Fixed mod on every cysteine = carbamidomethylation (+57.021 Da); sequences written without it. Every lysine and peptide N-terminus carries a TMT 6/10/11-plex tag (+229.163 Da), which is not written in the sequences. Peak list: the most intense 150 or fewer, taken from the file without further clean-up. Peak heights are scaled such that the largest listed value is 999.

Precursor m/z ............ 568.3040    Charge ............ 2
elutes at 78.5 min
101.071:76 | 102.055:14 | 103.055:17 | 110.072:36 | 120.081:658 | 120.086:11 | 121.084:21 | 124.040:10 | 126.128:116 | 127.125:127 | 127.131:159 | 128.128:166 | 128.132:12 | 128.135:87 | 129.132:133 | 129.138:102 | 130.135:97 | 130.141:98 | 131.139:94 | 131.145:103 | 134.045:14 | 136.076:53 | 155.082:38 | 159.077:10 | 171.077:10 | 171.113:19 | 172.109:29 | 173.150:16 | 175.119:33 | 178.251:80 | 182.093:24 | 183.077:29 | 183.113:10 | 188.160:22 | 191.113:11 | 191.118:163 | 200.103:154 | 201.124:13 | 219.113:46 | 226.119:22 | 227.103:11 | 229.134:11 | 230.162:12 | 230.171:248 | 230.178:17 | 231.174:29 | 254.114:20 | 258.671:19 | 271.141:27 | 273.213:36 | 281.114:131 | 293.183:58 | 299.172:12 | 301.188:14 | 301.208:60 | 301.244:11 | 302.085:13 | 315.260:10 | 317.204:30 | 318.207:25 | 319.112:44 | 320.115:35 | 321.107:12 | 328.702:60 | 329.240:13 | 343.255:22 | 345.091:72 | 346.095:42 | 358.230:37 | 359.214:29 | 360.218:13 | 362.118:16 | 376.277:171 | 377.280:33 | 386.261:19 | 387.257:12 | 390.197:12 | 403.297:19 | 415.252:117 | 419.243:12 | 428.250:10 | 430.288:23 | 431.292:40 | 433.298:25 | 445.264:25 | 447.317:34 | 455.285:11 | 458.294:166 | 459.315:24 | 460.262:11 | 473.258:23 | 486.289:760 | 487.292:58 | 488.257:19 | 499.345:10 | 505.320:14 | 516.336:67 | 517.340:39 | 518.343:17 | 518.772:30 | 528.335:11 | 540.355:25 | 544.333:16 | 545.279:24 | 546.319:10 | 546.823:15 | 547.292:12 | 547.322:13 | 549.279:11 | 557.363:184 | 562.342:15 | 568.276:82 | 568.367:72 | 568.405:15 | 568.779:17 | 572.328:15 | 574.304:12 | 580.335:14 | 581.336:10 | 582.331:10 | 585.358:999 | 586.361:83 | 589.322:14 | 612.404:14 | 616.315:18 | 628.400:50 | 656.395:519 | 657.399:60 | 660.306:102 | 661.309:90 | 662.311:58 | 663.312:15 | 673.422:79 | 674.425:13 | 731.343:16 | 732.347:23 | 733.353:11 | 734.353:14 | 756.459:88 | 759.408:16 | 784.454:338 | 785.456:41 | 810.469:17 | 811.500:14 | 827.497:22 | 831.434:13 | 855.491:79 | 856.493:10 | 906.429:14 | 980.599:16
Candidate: AGGAVAQAFD, probability 0.99
PTMs: only the fixed ones | Molecular formula: C47[13C]4H79N12[15N]O16 | Calculated monoisotopic mass: 1134.5872 Da | Matched intensity: 71% | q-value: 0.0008 | Protein: Elongation factor Tu (tuf, B8G1W4) | Location: 39-48 | Protein's organism: Desulfitobacterium hafniense | Precursor neutral mass: 1134.593 Da | Termini: one end was not made by the enzyme | Order not fixed by the main ion series: none
Matched peaks:
  134.045 y1
  281.114 y2
  301.208 b1
  358.230 b2
  415.252 b3
  486.289 b4
  585.358 b5
  656.395 b6
  784.454 b7
  855.491 b8
  273.213 a1
  387.257 a3
  458.294 a4
  557.363 a5
  628.400 a6
  756.459 a7
  827.497 a8
  171.113 int(AV)
  172.109 int(AQ-28)
  191.118 int(AF-28)
  200.103 int(AQ)
  219.113 int(AF)
  271.141 int(AQA)
  299.172 int(VAQ)
  101.071 imm(Q)
  120.081 imm(F)
  230.171 cleaved tag
  126.128 reporter
  127.125 reporter
  127.131 reporter
  128.128 reporter
  128.132 reporter
  128.135 reporter
  129.132 reporter
  129.138 reporter
  130.135 reporter
  130.141 reporter
  131.139 reporter
  131.145 reporter
  121.084 imm(F)+i
  231.174 cleaved tag+i
  487.292 b4+i
  586.361 b5+i
  657.399 b6+i
  785.456 b7+i
  856.493 b8+i

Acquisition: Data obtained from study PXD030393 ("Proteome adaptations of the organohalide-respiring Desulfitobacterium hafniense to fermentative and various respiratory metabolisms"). Sample species: Desulfitobacterium hafniense DCB-2. The sample: strain: DCB-2; material: cells; extract: OFF-Gel peptide fraction; fraction: 01. Enzymatic digestion was performed using trypsin. Precursors were fragmented using HCD; instrument: Orbitrap Fusion Lumos.